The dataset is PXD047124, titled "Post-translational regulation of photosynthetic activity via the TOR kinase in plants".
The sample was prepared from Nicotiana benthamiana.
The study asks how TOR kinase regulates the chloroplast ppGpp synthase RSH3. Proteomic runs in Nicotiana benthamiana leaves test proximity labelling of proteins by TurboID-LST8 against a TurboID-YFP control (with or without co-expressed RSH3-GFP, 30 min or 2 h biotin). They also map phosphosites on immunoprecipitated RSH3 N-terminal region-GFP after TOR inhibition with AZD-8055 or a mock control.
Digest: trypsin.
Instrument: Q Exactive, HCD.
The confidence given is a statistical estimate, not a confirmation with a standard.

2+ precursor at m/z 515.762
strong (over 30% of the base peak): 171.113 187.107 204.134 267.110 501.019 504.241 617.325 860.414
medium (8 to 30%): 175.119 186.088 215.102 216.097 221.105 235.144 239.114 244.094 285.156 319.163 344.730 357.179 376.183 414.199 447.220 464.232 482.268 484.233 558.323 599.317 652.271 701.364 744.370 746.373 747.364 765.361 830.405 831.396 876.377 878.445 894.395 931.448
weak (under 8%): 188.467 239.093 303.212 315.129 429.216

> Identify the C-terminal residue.
K = lysine.

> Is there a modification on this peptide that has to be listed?
Yes, it bears deamidation on N9.

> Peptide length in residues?
11 residues.

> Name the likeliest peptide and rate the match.
- VANELGAGN[+0.9840]GK | 99%

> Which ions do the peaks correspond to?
[(204.13, "y2"), (319.16, "y3"), (376.18, "y4"), (447.22, "y5"), (504.24, "y6"), (617.33, "y7"), (746.37, "y8"), (860.41, "y9"), (931.45, "y10"), (171.11, "b2"), (285.16, "b3"), (414.20, "b4"), (187.11, "y2-NH3"), (186.09, "AN internal"), (216.10, "NE-CO internal"), (244.09, "NE internal"), (315.13, "ANE internal"), (357.18, "NEL internal")]